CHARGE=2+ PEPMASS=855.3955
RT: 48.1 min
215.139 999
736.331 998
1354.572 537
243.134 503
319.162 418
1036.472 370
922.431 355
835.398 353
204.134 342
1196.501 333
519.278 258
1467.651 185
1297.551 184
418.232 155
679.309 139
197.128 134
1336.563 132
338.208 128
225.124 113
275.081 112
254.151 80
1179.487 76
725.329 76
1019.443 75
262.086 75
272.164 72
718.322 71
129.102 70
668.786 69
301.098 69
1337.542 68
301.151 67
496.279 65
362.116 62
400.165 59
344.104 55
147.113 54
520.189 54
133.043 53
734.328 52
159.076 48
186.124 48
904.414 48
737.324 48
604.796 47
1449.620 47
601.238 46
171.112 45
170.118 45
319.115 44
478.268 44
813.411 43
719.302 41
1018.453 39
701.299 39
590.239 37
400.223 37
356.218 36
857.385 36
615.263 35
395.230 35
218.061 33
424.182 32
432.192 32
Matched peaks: 147.113 = y(1), 204.134 = y(2), 319.162 = y(3), 418.232 = y(4), 519.278 = y(5), 679.309 = y(6), 736.331 = y(7), 835.398 = y(8), 922.431 = y(9), 1036.472 = y(10), 1196.501 = y(11), 1297.551 = y(12), 1354.572 = y(13), 1467.651 = y(14), 734.328 = y(14)^2, 243.134 = b(2), 356.218 = b(3), 129.102 = y(1)-H2O, 186.124 = y(2)-H2O, 301.151 = y(3)-H2O, 400.223 = y(4)-H2O, 718.322 = y(7)-H2O, 719.302 = y(7)-NH3, 904.414 = y(9)-H2O, 1018.453 = y(10)-H2O, 1019.443 = y(10)-NH3, 1179.487 = y(11)-NH3, 590.239 = y(11)-NH3^2, 1336.563 = y(13)-H2O, 1337.542 = y(13)-NH3, 668.786 = y(13)-H2O^2, 725.329 = y(14)-H2O^2, 225.124 = b(2)-H2O, 338.208 = b(3)-H2O, 395.230 = b(4)-H2O, 496.279 = b(5)-H2O, 857.385 = b(8)-H2O, 215.139 = a(2), 159.076 = GT internal, 171.112 = LG internal, 218.061 = GC[Carbamidomethyl] internal, 262.086 = TC[Carbamidomethyl] internal, 275.081 = C[Carbamidomethyl]N internal, 344.104 = C[Carbamidomethyl]NS-H2O internal, 362.116 = C[Carbamidomethyl]NS internal, 432.192 = LGTC[Carbamidomethyl] internal, 133.043 = imm C(cam)
Sequences that fit:
#1 EILGTC[Carbamidomethyl]NSVGC[Carbamidomethyl]TVDGK: firm, 99%
Modifications: carbamidomethylation on C6 and carbamidomethylation on C11
Matched intensity: 90%
Bonds covered: 14 of 15
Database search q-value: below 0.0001
Organism: Toxoplasma gondii
Neutral mass: 1708.776 Da

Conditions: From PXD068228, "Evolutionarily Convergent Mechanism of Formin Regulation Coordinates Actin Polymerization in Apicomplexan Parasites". The sample was sourced from Toxoplasma gondii ME49. Peptides were generated by digestion with trypsin. The measurements were made on Orbitrap Eclipse.